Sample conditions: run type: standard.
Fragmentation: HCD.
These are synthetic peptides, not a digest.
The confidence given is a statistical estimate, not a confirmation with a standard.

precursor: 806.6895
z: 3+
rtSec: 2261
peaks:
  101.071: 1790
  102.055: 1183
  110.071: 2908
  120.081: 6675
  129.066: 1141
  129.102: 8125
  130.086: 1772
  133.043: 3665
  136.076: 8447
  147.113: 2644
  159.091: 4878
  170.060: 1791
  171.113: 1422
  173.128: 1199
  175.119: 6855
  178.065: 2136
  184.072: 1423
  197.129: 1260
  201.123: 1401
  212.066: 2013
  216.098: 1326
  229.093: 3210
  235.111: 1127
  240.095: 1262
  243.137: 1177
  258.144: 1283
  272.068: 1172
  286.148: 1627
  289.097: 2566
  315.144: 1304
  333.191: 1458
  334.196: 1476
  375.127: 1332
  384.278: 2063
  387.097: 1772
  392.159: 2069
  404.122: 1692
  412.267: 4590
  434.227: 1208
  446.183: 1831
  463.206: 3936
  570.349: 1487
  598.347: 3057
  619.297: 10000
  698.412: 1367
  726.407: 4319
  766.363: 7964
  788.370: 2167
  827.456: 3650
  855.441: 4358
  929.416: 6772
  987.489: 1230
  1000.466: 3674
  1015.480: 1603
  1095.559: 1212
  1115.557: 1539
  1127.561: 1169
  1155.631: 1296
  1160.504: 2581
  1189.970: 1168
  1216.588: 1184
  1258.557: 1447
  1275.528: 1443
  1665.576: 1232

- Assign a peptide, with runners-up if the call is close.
  ARAIWQEC[+57.0215]QDC[+57.0215]AYFGVC[+57.0215]QR, 0.99

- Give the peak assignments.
  101.071 -> immonium Q; 102.055 -> immonium E; 120.081 -> immonium F; 133.043 -> immonium C(cam); 136.076 -> immonium Y; 159.091 -> immonium W; 175.119 -> y1; 286.148 -> y2-NH3; 289.097 -> int C[+57.0215]Q; 315.144 -> int WQ; 404.122 -> int C[+57.0215]QD; 412.267 -> b4; 446.183 -> y3-NH3; 463.206 -> y3; 570.349 -> a5; 598.347 -> b5; 619.297 -> y5; 698.412 -> a6; 726.407 -> b6; 766.363 -> y6; 827.456 -> a7; 855.441 -> b7; 929.416 -> y7; 987.489 -> a8; 1000.466 -> y8; 1015.480 -> b8; 1160.504 -> y9; 1258.557 -> b10; 1275.528 -> y10

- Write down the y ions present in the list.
  y1, y3, y5, y6, y7, y8, y9 and y10.

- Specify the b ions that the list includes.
  b4, b5, b6, b7, b8 and b10.

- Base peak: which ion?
  m/z: 619.297 | Ion: y5 | Description: the last 5 residues (GVCQR), charge 1+

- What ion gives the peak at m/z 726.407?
  m/z 726.407: b6, the first 6 residues (ARAIWQ), charge 1+.